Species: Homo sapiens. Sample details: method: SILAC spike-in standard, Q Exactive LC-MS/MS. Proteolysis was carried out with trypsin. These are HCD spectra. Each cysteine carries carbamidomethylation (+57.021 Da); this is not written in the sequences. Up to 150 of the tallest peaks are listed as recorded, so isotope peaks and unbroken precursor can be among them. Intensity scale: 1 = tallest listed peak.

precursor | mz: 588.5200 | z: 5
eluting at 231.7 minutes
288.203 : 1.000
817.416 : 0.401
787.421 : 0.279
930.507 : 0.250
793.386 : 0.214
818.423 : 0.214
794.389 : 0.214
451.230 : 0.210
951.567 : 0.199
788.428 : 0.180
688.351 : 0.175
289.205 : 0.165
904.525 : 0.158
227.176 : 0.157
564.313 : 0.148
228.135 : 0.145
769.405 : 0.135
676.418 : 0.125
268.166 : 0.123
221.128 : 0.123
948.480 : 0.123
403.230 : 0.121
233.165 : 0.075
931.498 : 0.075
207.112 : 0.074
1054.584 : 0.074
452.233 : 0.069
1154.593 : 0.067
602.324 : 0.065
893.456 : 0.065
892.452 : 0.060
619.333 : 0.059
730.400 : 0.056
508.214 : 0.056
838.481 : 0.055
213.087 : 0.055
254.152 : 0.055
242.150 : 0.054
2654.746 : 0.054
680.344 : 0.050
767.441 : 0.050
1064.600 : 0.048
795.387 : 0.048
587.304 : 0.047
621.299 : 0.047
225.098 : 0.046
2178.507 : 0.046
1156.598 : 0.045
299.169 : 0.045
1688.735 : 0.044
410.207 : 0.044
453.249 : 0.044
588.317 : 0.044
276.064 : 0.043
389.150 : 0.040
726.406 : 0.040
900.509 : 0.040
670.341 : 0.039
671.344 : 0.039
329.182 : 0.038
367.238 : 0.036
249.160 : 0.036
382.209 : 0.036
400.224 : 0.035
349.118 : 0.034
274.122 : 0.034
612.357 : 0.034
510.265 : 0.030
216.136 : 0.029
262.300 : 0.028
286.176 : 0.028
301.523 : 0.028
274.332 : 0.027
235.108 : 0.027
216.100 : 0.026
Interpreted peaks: y2 at 288.203; y3 at 403.230; y5 at 602.324; y7 at 817.416; y8 at 930.507; y10 at 1154.593; b6 at 688.351; b7 at 787.421; b8 at 900.509; b6-H2O at 670.341; b7-H2O at 769.405; b10-H2O at 1054.584; prec 5+ at 588.317; internal-SQ at 216.100; internal-SK at 216.136; internal-SH at 225.098; internal-VQ at 228.135; internal-LQ at 242.150; internal-LAT-H2O at 268.166; internal-LAT at 286.176; internal-TVQ at 329.182; y2 isotope at 289.205; b6-H2O isotope at 671.344; b7 isotope at 788.428; y7 isotope at 818.423
Assignment: LSKEETVLATVQALQTASHLSQQADLR with an M+1 precursor
Probability: 90%
Share of listed intensity explained: 52%
Bond coverage: 9 of 26
Source protein: Dolichyl-diphosphooligosaccharide--protein glycosyltransferase subunit 2 (RPN2, P04844)
Location: 152-178
Taxon: Homo sapiens
Order not fixed by the main ion series: L1-T6, A9-A17, S18-H19, S21-Q22, Q23-A24, L26-R27